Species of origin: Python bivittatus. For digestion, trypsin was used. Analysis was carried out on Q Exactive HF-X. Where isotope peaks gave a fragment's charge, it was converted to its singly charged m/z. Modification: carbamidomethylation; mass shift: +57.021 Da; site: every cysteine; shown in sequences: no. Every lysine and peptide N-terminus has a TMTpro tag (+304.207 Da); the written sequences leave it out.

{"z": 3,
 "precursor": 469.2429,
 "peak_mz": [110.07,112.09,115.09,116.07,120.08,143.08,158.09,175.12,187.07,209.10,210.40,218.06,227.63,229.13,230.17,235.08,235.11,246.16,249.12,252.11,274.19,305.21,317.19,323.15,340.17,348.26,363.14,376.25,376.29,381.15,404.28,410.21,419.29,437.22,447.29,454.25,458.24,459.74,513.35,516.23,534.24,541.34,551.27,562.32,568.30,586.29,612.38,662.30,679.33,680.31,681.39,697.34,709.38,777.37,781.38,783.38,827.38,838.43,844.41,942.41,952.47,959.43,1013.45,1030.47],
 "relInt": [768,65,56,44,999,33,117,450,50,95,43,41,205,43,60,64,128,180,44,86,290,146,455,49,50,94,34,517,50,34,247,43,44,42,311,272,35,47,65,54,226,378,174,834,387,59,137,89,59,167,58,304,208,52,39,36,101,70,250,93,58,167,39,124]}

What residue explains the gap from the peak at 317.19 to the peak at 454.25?
The step is 137.06; histidine (H) has residue mass 137.06 and matches it.

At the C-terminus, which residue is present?
Arginine [R].

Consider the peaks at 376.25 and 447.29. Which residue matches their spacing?
The match is alanine (A): gap 71.04, residue mass 71.04.

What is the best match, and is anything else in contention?
AAN[+0.9840]FENHAAR
Probability correct: 0.99

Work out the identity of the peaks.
{"y1": 175.12, "y2": 246.16, "y3": 317.19, "y4": 454.25, "y4^2+": 227.63, "y5": 568.30, "y6": 697.34, "y7": 844.41, "y8": 959.43, "y9": 1030.47, "b1": 376.25, "b2": 447.29, "b3": 562.32, "b4": 709.38, "b5": 838.43, "b6": 952.47, "y1-NH3": 158.09, "y2-NH3": 229.13, "y4-NH3": 437.22, "y5-NH3": 551.27, "y6-H2O": 679.33, "y6-NH3": 680.31, "y6-H2O^2+": 340.17, "y7-NH3": 827.38, "y8-NH3": 942.41, "y9-NH3": 1013.45, "a1": 348.26, "a2": 419.29, "a4": 681.39, "int AA-CO": 115.09, "int AA": 143.08, "int AN[+0.9840]": 187.07, "int HA": 209.10, "int NH": 252.11, "int NHA": 323.15, "int ENH-H2O": 363.14, "int ENH": 381.15, "imm(H)": 110.07, "imm(R-NH3)": 112.09, "imm(F)": 120.08, "intact tag": 305.21}